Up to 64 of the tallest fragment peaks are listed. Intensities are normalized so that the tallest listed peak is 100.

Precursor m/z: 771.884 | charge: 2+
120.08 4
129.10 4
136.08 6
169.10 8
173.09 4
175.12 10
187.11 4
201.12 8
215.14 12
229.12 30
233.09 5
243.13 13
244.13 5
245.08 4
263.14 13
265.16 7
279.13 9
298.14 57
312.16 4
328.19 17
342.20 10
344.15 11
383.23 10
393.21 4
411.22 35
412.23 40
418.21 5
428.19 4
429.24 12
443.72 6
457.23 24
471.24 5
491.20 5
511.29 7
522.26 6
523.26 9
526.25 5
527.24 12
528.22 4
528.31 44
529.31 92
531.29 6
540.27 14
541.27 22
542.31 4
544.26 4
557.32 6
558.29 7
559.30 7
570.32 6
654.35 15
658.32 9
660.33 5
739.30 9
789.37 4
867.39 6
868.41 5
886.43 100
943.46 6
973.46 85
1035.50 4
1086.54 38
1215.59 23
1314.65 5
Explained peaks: {"y1": 175.12, "a2": 201.12, "b2": 229.12, "b3": 328.19, "internal VEL": 342.20, "internal DVE": 344.15, "y3": 418.21, "a4": 429.24, "y7++": 443.72, "b4": 457.23, "y4": 531.29, "b5": 570.32, "y5": 660.33, "y6": 789.37, "y7": 886.43, "y8": 973.46, "y9": 1086.54, "y10": 1215.59, "y11": 1314.65}
Suggested sequence: LDVELSPEEIQDR
Match probability: 90%
Competing matches: nothing close
Share of listed intensity explained: 42% | Cleavages seen: 10 of 12 | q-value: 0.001 | Neutral mass: 1541.753 Da

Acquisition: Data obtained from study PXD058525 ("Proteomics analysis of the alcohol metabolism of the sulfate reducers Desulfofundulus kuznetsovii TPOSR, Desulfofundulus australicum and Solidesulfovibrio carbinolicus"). Conditions of this sample: organism: Desulfofundulus kuznetsovii; strain: TPOSR; material: cells; genotype: wild type; treatment: electron donor: butanol; dose: 5 mM; medium: sulfate basal medium with cobalt and vitamin B12; time: mid-exponential phase; setting: 55 °C. The digestion used trypsin. Spectra were acquired by HCD fragmentation; the instrument was Orbitrap Exploris 480.